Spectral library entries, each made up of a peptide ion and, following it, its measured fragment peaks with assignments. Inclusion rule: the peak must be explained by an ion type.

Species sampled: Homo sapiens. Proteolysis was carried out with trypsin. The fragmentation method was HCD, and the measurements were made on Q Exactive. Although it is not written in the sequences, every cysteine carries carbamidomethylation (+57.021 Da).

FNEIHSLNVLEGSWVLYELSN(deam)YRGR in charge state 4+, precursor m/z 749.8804
136.076 | 9 (immonium Y)
159.092 | 29 (immonium W)
175.119 | 6 (y1)
215.139 | 6 (internal EI-CO)
232.141 | 6 (y2)
243.135 | 7 (internal EI)
262.119 | 8 (b2)
276.156 | 6 (y4(2+))
313.130 | 7 (internal GSW-H2O)
331.140 | 6 (internal GSW)
391.162 | 6 (b3)
430.209 | 5 (internal GSWV)
433.728 | 5 (y7(2+))
452.226 | 8 (internal HSLN)
478.237 | 11 (b8(2+))
498.253 | 5 (y8(2+))
527.770 | 7 (b9(2+))
534.277 | 5 (y4-NH3)
551.305 | 33 (y4)
562.308 | 5 (internal WVLY)
579.783 | 20 (y9(2+))
636.323 | 39 (y10(2+))
641.301 | 9 (b5)
685.858 | 36 (y11(2+))
728.334 | 7 (b6)
736.338 | 6 (y6-NH3)
778.900 | 18 (y12(2+))
813.423 | 5 (a7)
822.415 | 21 (y13(2+))
841.423 | 9 (b7)
849.420 | 6 (y7-NH3)
850.925 | 78 (y14(2+))
866.454 | 6 (y7)
906.444 | 17 (y15-H2O(2+))
906.942 | 22 (y15-NH3(2+))
915.447 | 77 (y15(2+))
915.948 | 100 (y15(2+) M+1)
938.434 | 8 (b8-NH3)
955.463 | 46 (b8)
971.990 | 33 (y16(2+))
978.463 | 7 (y8-NH3)
1037.517 | 6 (b9-NH3)
1054.533 | 38 (b9)
1141.540 | 10 (y9-NH3)
1167.617 | 4 (b10)
1168.623 | 5 (b10 M+1)
1178.606 | 5 (y20(2+))
1254.615 | 9 (y10-NH3)
1271.643 | 5 (y10)
Estimated confidence: 0.99

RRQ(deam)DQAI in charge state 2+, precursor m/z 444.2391
132.102 | 6 (y1)
200.103 | 2 (internal QA)
203.140 | 2 (y2)
270.137 | 1 (b4-H2O(2+))
270.631 | 4 (b4-NH3(2+))
279.144 | 100 (b4(2+))
313.186 | 4 (y3-H2O)
313.211 | 4 (b2)
331.197 | 5 (y3)
334.659 | 2 (b5-NH3(2+))
343.172 | 9 (b5(2+))
378.694 | 3 (b6(2+))
425.225 | 1 (b3-NH3)
435.724 | 3 (parent-NH3(2+))
442.249 | 2 (b3)
540.252 | 7 (b4-NH3)
557.279 | 9 (b4)
668.311 | 6 (b5-NH3)
739.347 | 3 (b6-NH3)
Estimated confidence: 0.98

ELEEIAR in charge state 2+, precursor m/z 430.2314
157.134 | 4 (internal IA-CO)
158.093 | 13 (y1-NH3)
175.120 | 58 (y1)
185.130 | 9 (internal IA)
215.140 | 67 (a2)
225.124 | 23 (b2-H2O)
229.132 | 16 (y2-NH3)
231.098 | 6 (internal EE-CO)
241.083 | 21 (internal EE-H2O)
243.134 | 11 (b2)
246.158 | 65 (y2)
259.094 | 19 (internal EE)
342.215 | 6 (y3-NH3)
354.167 | 14 (b3-H2O)
359.241 | 56 (y3)
372.177 | 5 (b3)
470.274 | 16 (y4-H2O)
488.285 | 71 (y4)
599.317 | 31 (y5-H2O)
617.328 | 100 (y5)
730.410 | 7 (y6)
Estimated confidence: 0.90
Also possible: ELEEALR (0.10)

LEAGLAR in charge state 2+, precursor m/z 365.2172
129.067 | 4 (internal AG)
157.134 | 3 (internal LA-CO)
158.093 | 12 (y1-NH3)
173.093 | 2 (internal EA-CO)
175.119 | 49 (y1)
185.130 | 3 (internal LA)
201.088 | 1 (internal EA)
215.140 | 49 (a2)
225.124 | 8 (b2-H2O)
229.130 | 8 (y2-NH3)
240.098 | 7 (internal EAG-H2O)
242.150 | 7 (internal AGL)
243.134 | 14 (b2)
246.156 | 18 (y2)
258.109 | 6 (internal EAG)
299.669 | 10 (y6-H2O(2+))
313.188 | 3 (internal AGLA)
342.214 | 5 (y3-NH3)
353.184 | 3 (b4-H2O)
359.241 | 41 (y3)
371.195 | 4 (b4)
470.273 | 26 (y5-NH3)
487.300 | 100 (y5)
598.331 | 17 (y6-H2O)
599.317 | 29 (y6-NH3)
616.342 | 100 (y6)
Estimated confidence: 0.98